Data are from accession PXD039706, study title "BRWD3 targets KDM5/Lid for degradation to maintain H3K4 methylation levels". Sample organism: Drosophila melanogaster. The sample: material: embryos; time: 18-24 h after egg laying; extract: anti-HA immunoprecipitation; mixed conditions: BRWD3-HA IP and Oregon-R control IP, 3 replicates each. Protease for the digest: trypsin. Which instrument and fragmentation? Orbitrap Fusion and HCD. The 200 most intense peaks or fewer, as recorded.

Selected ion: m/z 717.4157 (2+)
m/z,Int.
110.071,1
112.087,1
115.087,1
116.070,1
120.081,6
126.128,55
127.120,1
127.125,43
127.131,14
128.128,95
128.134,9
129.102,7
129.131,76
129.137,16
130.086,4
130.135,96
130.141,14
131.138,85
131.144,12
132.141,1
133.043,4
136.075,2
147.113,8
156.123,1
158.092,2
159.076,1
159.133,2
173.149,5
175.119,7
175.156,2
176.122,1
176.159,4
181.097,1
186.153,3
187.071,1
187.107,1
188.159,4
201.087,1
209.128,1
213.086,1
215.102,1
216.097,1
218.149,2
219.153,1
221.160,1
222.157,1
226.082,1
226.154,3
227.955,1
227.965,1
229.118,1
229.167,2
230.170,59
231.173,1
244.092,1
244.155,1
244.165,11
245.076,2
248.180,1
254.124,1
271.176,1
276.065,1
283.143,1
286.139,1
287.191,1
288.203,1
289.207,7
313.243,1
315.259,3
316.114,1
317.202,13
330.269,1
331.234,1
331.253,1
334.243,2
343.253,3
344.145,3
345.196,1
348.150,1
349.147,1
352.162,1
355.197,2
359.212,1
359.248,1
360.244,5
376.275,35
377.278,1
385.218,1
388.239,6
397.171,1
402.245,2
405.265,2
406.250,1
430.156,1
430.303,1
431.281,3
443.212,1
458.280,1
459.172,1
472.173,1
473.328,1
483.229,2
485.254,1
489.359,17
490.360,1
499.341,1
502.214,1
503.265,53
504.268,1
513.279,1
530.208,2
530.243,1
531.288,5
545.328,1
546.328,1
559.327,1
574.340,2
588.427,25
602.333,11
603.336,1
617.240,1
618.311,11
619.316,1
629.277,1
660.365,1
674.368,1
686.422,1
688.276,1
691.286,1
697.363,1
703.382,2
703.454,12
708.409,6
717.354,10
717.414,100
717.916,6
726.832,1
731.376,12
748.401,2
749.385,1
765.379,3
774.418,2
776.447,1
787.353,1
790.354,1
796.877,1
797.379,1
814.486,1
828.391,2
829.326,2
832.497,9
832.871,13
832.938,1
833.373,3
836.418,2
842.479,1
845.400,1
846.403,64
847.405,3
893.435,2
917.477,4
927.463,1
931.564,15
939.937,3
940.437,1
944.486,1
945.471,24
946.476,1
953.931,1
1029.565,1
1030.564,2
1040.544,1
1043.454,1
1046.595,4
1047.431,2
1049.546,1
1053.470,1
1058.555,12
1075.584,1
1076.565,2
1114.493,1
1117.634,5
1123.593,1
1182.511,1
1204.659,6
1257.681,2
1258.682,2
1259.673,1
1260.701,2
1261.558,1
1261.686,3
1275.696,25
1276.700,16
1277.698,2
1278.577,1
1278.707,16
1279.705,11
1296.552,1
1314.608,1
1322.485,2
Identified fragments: 126.128 (tag reporter), 127.120 (tag reporter), 127.125 (tag reporter), 127.131 (tag reporter), 128.128 (tag reporter), 128.134 (tag reporter), 129.131 (tag reporter), 129.137 (tag reporter), 130.135 (tag reporter), 130.141 (tag reporter), 131.138 (tag reporter), 131.144 (tag reporter), 132.141 (tag reporter 13C), 159.076 (int. AD-28), 187.071 (int. AD), 187.107 (int. DV-28), 215.102 (int. DV), 229.118 (int. VE), 230.170 (cleaved tag), 231.173 (cleaved tag 13C), 245.076 (int. ED), 286.139 (int. ADV), 289.207 (a1), 317.202 (b1), 344.145 (int. DVE), 359.248 (y1-17), 360.244 (a2), 376.275 (y1), 377.278 (y1 13C), 388.239 (b2), 443.212 (int. VEDV), 459.172 (int. DVED), 485.254 (b3-18), 489.359 (y2), 490.360 (y2 13C), 503.265 (b3), 504.268 (b3 13C), 574.340 (a4), 588.427 (y3), 602.333 (b4), 603.336 (b4 13C), 686.422 (y4-17), 703.382 (a5), 703.454 (y4), 708.409 (prec-18^2+), 717.414 (prec^2+), 717.916 (prec^2+ 13C), 731.376 (b5), 814.486 (y5-18), 828.391 (b6-18), 832.497 (y5), 846.403 (b6), 847.405 (b6 13C), 917.477 (a7), 927.463 (b7-18), 931.564 (y6), 945.471 (b7), 946.476 (b7 13C), 1029.565 (y7-17), 1030.564 (a8), 1040.544 (b8-18), 1046.595 (y7), 1058.555 (b8), 1117.634 (y8)
Shortlist:
1. (tmt)-SADVEDVIK(tmt) (prob. 99%)
Chemical formula: C57[13C]8H110N12[15N]2O21
Theoretical neutral mass: 1432.8179 Da
Share of listed intensity explained: 77%
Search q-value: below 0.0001
Taxon: Drosophila melanogaster
Measured neutral mass: 1432.817 Da